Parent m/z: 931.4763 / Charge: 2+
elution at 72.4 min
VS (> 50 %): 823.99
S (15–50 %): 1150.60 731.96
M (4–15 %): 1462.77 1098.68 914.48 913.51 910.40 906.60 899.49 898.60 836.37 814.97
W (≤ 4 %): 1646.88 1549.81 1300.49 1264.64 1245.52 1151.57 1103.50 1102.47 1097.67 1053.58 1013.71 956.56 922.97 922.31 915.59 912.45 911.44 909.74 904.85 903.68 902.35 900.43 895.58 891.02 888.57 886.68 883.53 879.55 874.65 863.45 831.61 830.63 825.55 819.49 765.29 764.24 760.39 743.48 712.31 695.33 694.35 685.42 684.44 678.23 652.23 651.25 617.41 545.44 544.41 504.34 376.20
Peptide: TNPSPTNPFSSDLQK(tmt), probability 0.99
Elemental formula: C78[13C]4H129N20[15N]O28; Monoisotopic mass: 1860.9420 Da; Precursor mass error: -2.1 ppm; Share of listed intensity explained: 66%; Backbone bonds with an ion: 10 of 14; Order not shown by the fragments: T1-N2, P3-S4, P5-T6, S11-D12
Annotation:
376.20,y1
504.34,y2
617.41,y3
695.33,b7-NH3
712.31,b7
731.96,y11++
814.97,y13-H2O++
819.49,y5
823.99,y13++
888.57,y6-H2O
906.60,y6
956.56,b9
1053.58,y7
1150.60,y8
1151.57,y8 M+1
1245.52,b12
1264.64,y9
1462.77,y11

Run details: Species of origin: Homo sapiens. The sample: fraction: 18. Digestion was done with trypsin. Run on Orbitrap Fusion Lumos, fragmented with CID. Fragments were measured at unit resolution, so match them within 0.5 m/z.